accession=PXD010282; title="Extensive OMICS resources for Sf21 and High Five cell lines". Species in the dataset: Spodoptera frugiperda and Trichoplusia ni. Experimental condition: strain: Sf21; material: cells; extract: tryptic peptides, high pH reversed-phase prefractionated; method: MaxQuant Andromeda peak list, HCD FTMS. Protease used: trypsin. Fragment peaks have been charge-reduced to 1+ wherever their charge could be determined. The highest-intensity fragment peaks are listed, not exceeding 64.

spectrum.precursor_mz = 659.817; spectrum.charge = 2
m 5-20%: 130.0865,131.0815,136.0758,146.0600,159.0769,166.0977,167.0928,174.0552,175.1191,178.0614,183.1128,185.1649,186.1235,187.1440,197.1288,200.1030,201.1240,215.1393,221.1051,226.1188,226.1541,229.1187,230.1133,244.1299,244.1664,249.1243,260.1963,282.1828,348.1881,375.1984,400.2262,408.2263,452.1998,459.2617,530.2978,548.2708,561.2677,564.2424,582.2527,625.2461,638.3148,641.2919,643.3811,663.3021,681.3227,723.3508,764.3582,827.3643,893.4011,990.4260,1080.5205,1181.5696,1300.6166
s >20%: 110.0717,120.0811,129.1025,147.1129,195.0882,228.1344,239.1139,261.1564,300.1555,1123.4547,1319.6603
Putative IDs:
#1 HTLDDVTEFNK: near certain
Modifications: none
Cleavages seen: 7 of 10
Order not fixed by the main ion series: L3-D5, T7-E8
Labelled peaks:
- y1, 147.1129
- y2, 261.1564
- y3, 408.2263
- y5, 638.3148
- y9, 1080.5205
- y10, 1181.5696
- b2, 239.1139
- b5, 582.2527
- b6, 681.3227
- y1-H2O, 129.1025
- y1-NH3, 130.0865
- y2-NH3, 244.1299
- b2-H2O, 221.1051
- b5-H2O, 564.2424
- b7-H2O, 764.3582
- b8-H2O, 893.4011
- int VT-H2O, 183.1128
- int TL-CO, 187.1440
- int TL-H2O, 197.1288
- int VT, 201.1240
- int TL, 215.1393
- int LD, 229.1187
- immonium H, 110.0717
- immonium F, 120.0811